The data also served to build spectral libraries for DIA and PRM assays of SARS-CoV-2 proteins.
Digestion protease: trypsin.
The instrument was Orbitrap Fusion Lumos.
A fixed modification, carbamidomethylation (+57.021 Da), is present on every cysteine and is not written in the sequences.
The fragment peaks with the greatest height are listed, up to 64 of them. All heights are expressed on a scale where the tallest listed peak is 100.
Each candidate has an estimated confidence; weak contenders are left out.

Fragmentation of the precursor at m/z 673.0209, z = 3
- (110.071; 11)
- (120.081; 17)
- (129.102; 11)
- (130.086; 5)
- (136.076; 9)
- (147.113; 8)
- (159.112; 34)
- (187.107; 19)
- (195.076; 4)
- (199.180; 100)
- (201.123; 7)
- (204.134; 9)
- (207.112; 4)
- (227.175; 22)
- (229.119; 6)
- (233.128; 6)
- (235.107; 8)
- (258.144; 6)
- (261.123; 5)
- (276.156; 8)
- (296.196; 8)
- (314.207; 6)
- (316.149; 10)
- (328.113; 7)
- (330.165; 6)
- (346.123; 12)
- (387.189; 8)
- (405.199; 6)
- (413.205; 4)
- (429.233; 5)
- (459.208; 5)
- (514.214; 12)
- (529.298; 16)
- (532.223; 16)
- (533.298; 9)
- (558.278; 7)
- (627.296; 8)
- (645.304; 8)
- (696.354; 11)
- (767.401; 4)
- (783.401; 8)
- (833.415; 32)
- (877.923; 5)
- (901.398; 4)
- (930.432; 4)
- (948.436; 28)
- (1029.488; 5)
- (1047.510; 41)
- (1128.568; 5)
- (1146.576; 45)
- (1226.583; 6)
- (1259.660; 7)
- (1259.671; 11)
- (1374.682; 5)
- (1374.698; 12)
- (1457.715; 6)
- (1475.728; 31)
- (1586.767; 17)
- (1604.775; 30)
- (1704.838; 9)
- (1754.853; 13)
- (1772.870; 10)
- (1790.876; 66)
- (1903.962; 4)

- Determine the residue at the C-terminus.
  It is lysine (K).

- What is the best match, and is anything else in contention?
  {"LISVETDIVVDHYKEEK": "confident"}

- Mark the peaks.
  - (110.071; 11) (imm H)
- (120.081; 17) (unassigned)
- (129.102; 11) (y1-H2O+)
- (130.086; 5) (y1-NH3+)
- (136.076; 9) (imm Y)
- (147.113; 8) (y1+)
- (159.112; 34) (internal-SV-CO)
- (187.107; 19) (internal-SV)
- (195.076; 4) (unassigned)
- (199.180; 100) (a2+)
- (201.123; 7) (internal-IS)
- (204.134; 9) (unassigned)
- (207.112; 4) (unassigned)
- (227.175; 22) (b2+)
- (229.119; 6) (internal-VE)
- (233.128; 6) (unassigned)
- (235.107; 8) (unassigned)
- (258.144; 6) (y2-H2O+)
- (261.123; 5) (unassigned)
- (276.156; 8) (y2+)
- (296.196; 8) (b3-H2O+)
- (314.207; 6) (b3+)
- (316.149; 10) (internal-SVE)
- (328.113; 7) (internal-ETD-H2O)
- (330.165; 6) (internal-VET)
- (346.123; 12) (internal-ETD)
- (387.189; 8) (y3-H2O+)
- (405.199; 6) (y3+)
- (413.205; 4) (unassigned)
- (429.233; 5) (internal-ISVE)
- (459.208; 5) (internal-ETDI)
- (514.214; 12) (unassigned)
- (529.298; 16) (unassigned)
- (532.223; 16) (unassigned)
- (533.298; 9) (y4+)
- (558.278; 7) (unassigned)
- (627.296; 8) (unassigned)
- (645.304; 8) (unassigned)
- (696.354; 11) (y5+)
- (767.401; 4) (unassigned)
- (783.401; 8) (unassigned)
- (833.415; 32) (y6+)
- (877.923; 5) (unassigned)
- (901.398; 4) (unassigned)
- (930.432; 4) (y7-H2O+)
- (948.436; 28) (y7+)
- (1029.488; 5) (y8-H2O+)
- (1047.510; 41) (y8+)
- (1128.568; 5) (y9-H2O+)
- (1146.576; 45) (y9+)
- (1226.583; 6) (unassigned)
- (1259.660; 7) (y10+)
- (1259.671; 11) (unassigned)
- (1374.682; 5) (y11+)
- (1374.698; 12) (unassigned)
- (1457.715; 6) (y12-H2O+)
- (1475.728; 31) (y12+)
- (1586.767; 17) (y13-H2O+)
- (1604.775; 30) (y13+)
- (1704.838; 9) (unassigned)
- (1754.853; 13) (unassigned)
- (1772.870; 10) (y15-H2O+)
- (1790.876; 66) (y15+)
- (1903.962; 4) (y16+)